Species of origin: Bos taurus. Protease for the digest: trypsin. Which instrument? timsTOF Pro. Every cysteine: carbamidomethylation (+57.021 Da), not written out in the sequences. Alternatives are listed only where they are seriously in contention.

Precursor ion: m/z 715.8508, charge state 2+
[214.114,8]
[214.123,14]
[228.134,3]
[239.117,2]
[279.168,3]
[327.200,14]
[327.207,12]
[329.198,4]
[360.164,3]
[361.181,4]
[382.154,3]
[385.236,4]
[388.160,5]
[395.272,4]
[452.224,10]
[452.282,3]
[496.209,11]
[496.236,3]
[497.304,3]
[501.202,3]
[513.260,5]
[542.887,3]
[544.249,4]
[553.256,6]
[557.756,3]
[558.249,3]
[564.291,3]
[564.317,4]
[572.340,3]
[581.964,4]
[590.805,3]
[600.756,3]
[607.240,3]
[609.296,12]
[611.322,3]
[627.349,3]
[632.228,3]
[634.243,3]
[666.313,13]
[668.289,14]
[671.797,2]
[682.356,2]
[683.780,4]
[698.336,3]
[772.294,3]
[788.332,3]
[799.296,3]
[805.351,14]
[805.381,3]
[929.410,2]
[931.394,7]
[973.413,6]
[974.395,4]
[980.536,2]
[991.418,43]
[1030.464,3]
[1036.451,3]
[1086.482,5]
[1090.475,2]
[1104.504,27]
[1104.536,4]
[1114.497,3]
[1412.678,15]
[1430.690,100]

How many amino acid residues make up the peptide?
A total of 12 residues.

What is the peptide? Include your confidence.
VNLIGEHTDYNR
Posterior probability: 0.99

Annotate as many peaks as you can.
214.123 b(2), 228.134 NL internal, 327.200 b(3), 452.224 y(3), 496.209 y(8)²⁺, 497.304 b(5), 544.249 y(9)-NH3²⁺, 609.296 y(10)²⁺, 666.313 y(11)²⁺, 668.289 y(5), 788.332 y(6)-NH3, 805.351 y(6), 973.413 y(8)-H2O, 974.395 y(8)-NH3, 991.418 y(8), 1086.482 y(9)-H2O, 1104.504 y(9), 1430.690 prec

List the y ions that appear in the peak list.
y3, y5, y6, y8, y9, y10 and y11.

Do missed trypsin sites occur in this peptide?
Count: 0.

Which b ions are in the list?
b2, b3 and b5.